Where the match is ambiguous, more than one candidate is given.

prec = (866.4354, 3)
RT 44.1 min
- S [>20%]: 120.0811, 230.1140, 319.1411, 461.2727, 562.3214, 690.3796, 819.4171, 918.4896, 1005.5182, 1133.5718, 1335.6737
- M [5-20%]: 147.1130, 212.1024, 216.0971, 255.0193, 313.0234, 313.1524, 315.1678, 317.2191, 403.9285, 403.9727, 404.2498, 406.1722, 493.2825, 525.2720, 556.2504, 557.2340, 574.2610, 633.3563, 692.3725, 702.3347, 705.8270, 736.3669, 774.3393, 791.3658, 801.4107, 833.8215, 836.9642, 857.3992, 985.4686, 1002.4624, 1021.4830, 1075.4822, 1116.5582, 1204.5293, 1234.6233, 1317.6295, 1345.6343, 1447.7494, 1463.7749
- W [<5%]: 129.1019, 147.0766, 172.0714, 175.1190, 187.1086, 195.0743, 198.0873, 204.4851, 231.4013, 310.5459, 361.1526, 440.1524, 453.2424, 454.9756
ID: NGFSSVQATQLQTTQSVEGATGSAVK selected as M+1 - 0.90
Chemical formula: C108H178N32O42 | Intensity explained: 75% | Cleavages seen: 17 of 25 | Source protein: Ubiquitin-associated protein 2-like (UBAP2L, Q14157) | Taxon: Homo sapiens | Neutral mass: 2596.284 Da (M+1 peak) | Stretches of unproven order: N1-G2, S5-A8, T9-L11, T14-Q15, A24-V25
What each peak is:
F immonium	120.0811
y1-H2O	129.1019
y1	147.1130
b2	172.0714
internal-SV	187.1086
internal-QS-H2O	198.0873
internal-TQ-H2O	212.1024
internal-QS	216.0971
internal-TQ	230.1140
internal-SVQ	315.1678
y3	317.2191
b3	319.1411
y4	404.2498
b4	406.1722
y5	461.2727
y6	562.3214
b6-H2O	574.2610
y7	633.3563
y8	690.3796
b8-NH3	774.3393
b8	791.3658
y9-H2O	801.4107
y9	819.4171
y10	918.4896
b10-H2O	1002.4624
y11	1005.5182
y12-NH3	1116.5582
b11	1133.5718
y13	1234.6233
y14	1335.6737
b13-NH3	1345.6343

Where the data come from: This one is from Homo sapiens. Enzyme used for proteolysis: trypsin. Fragmented using HCD.